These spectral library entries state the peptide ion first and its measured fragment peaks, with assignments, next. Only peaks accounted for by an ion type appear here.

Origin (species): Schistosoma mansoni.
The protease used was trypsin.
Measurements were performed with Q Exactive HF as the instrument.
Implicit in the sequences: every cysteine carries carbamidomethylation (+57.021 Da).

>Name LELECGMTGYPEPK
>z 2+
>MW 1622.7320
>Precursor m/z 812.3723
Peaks
129.102 : 33 (y1-H2O)
130.086 : 8 (y1-NH3)
133.042 : 9 (imm C(cam))
136.075 : 7 (imm Y)
147.113 : 12 (y1)
215.139 : 49 (a2)
243.133 : 100 (b2)
244.165 : 80 (y2)
356.216 : 9 (b3)
470.260 : 71 (y4)
690.350 : 23 (y6)
791.397 : 27 (y7)
922.430 : 30 (y8)
979.462 : 39 (y9)
1139.482 : 22 (y10)
ID confidence: firm

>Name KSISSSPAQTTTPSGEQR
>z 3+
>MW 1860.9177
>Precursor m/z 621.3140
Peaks
157.097 : 3 (SP-CO internal)
175.119 : 8 (y1)
185.092 : 12 (SP internal)
216.134 : 4 (b2)
297.156 : 5 (PAQ internal)
303.178 : 5 (y2)
337.167 : 4 (y6^2)
489.242 : 3 (y4)
503.283 : 3 (b5)
572.306 : 3 (b6-H2O)
576.276 : 11 (y5)
590.315 : 17 (b6)
673.324 : 100 (y6)
758.404 : 14 (b8)
774.372 : 20 (y7)
875.423 : 5 (y8)
886.468 : 5 (b9)
976.462 : 6 (y9)
ID confidence: firm

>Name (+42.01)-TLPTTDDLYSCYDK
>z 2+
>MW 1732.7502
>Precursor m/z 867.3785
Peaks
129.102 : 16 (y1-H2O)
130.086 : 11 (y1-NH3)
136.075 : 43 (imm Y)
147.113 : 11 (y1)
239.138 : 9 (b2-H2O)
262.139 : 22 (y2)
332.110 : 9 (TDD internal)
425.204 : 24 (y3)
530.210 : 21 (PTTDD internal)
585.234 : 24 (y4)
672.268 : 99 (y5)
835.326 : 49 (y6)
948.417 : 36 (y7)
1063.443 : 24 (y8)
1178.468 : 28 (y9)
1279.513 : 100 (y10)
1380.562 : 49 (y11)
1477.605 : 23 (y12)
ID confidence: firm

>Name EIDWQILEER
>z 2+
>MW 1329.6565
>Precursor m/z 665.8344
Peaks
101.071 : 7 (imm Q)
159.091 : 82 (imm W)
175.119 : 24 (y1)
215.138 : 77 (a2)
225.123 : 17 (b2-H2O)
243.135 : 8 (b2)
274.118 : 16 (DW-CO internal)
302.114 : 11 (DW internal)
304.161 : 32 (y2)
340.151 : 10 (b3-H2O)
433.204 : 17 (y3)
526.226 : 12 (b4-H2O)
529.267 : 13 (y4-NH3)
546.288 : 48 (y4)
659.373 : 74 (y5)
770.405 : 27 (y6-NH3)
787.430 : 100 (y6)
973.508 : 42 (y7)
1088.535 : 100 (y8)
ID confidence: firm

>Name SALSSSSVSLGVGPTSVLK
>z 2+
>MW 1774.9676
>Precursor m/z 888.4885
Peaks
129.102 : 13 (y1-H2O)
130.086 : 4 (y1-NH3)
147.112 : 5 (y1)
159.076 : 9 (b2)
201.123 : 8 (LS internal)
256.128 : 4 (GPT internal)
260.196 : 5 (y2)
272.160 : 9 (b3)
341.181 : 5 (b4-H2O)
359.192 : 4 (b4)
428.211 : 4 (b5-H2O)
644.395 : 16 (y6)
701.416 : 96 (y7)
800.487 : 8 (y8)
857.506 : 97 (y9)
970.588 : 34 (y10)
1057.619 : 100 (y11)
1156.692 : 17 (y12)
1243.729 : 9 (y13)
1330.760 : 14 (y14)
ID confidence: firm